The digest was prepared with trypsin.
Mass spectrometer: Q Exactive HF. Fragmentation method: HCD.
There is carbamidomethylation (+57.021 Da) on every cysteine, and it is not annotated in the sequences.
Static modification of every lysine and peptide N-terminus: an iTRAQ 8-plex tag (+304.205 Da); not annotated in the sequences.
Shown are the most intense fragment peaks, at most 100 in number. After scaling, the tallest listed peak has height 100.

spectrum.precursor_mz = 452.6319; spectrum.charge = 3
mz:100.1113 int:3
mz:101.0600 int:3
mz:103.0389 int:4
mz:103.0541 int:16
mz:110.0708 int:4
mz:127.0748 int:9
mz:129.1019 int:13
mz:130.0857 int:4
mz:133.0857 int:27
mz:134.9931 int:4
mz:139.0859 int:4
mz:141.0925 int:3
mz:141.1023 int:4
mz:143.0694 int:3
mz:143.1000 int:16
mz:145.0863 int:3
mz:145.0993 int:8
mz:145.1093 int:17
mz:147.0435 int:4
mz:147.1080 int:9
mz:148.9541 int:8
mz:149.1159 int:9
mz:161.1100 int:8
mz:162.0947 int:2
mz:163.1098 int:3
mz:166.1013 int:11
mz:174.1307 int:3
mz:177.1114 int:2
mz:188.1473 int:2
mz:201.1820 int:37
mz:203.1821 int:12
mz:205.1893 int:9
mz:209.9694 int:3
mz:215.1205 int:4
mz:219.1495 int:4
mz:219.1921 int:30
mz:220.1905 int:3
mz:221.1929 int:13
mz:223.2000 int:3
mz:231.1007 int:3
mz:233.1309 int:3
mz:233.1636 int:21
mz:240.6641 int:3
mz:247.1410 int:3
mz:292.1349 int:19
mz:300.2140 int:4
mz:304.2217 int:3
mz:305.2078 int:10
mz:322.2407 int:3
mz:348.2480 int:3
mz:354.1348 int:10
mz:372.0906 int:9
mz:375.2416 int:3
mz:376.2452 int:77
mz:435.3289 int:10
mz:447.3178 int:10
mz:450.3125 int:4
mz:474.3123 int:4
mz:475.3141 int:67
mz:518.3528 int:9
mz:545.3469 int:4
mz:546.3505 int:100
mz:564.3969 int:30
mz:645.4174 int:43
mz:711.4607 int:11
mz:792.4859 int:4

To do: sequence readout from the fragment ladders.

The precursor at m/z 452.6319, charge 3+, has a neutral mass of 1354.874 Da.

Take a proton (1.007) as the start and read the b series from the N-terminus:
b1 376.2452: +375.2379 = A with the terminal +304.21
b2 475.3141: +99.0689 = V
b3 546.3505: +71.0364 = A
b4 645.4174: +99.0669 = V
b5 792.4859: +147.0685 = F
Between the last b ion and the whole peptide (MH+ - H2O): 545.38 = possibly K(+304.21) + L/I

So far the sequence reads AVAVF<545.38>, with masses in place of the unread parts.

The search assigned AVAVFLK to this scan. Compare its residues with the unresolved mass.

545.38 = LK[iTRAQ8plex] (calculated 545.384)
The peptide's calculated mass is 1354.880 Da.

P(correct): 95%
Peak annotations: y2 = 564.3969; y3 = 711.4607; b1 = 376.2452; b2 = 475.3141; b3 = 546.3505; b4 = 645.4174; b5 = 792.4859; a1 = 348.2480; a2 = 447.3178; a3 = 518.3528; VF internal = 247.1410; cleaved tag = 305.2078